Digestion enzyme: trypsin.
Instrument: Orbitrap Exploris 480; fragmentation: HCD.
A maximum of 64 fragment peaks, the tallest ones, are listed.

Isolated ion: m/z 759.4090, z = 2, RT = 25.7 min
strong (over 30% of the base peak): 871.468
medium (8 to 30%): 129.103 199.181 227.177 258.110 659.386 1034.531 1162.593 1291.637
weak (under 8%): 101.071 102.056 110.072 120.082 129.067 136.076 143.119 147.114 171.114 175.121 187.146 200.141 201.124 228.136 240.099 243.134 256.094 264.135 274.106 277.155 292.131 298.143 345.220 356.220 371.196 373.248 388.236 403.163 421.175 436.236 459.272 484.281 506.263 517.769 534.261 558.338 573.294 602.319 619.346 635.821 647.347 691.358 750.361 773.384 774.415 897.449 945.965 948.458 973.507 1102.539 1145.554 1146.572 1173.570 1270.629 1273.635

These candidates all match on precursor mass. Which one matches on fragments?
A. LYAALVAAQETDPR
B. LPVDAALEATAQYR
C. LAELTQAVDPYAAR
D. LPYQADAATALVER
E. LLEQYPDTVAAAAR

Answer E: LLEQYPDTVAAAAR. The b and y ion matches total 2 for A, 1 for B, 1 for C, 2 for D and 16 for E.

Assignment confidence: secure, 99%
Peak assignments:
m/z 175.12: y1
m/z 388.24: y4
m/z 459.27: y5
m/z 558.34: y6
m/z 659.39: y7
m/z 774.42: y8
m/z 871.47: y9
m/z 436.24: y9++
m/z 1034.53: y10
m/z 517.77: y10++
m/z 1162.59: y11
m/z 1291.64: y12
m/z 227.18: b2
m/z 356.22: b3
m/z 484.28: b4
m/z 647.35: b5
m/z 1145.55: y11-NH3
m/z 573.29: y11-NH3++
m/z 1273.64: y12-H2O
m/z 199.18: a2
m/z 619.35: a5
m/z 143.12: VA-CO internal
m/z 171.11: VA internal
m/z 201.12: TV internal
m/z 240.10: EQ-H2O internal
m/z 243.13: LE internal
m/z 258.11: EQ internal
m/z 264.14: QY-CO internal
m/z 292.13: QY internal
m/z 371.20: LEQ internal
m/z 403.16: EQY-H2O internal
m/z 421.18: EQY internal
m/z 534.26: LEQY internal
m/z 101.07: immonium Q
m/z 102.06: immonium E
m/z 136.08: immonium Y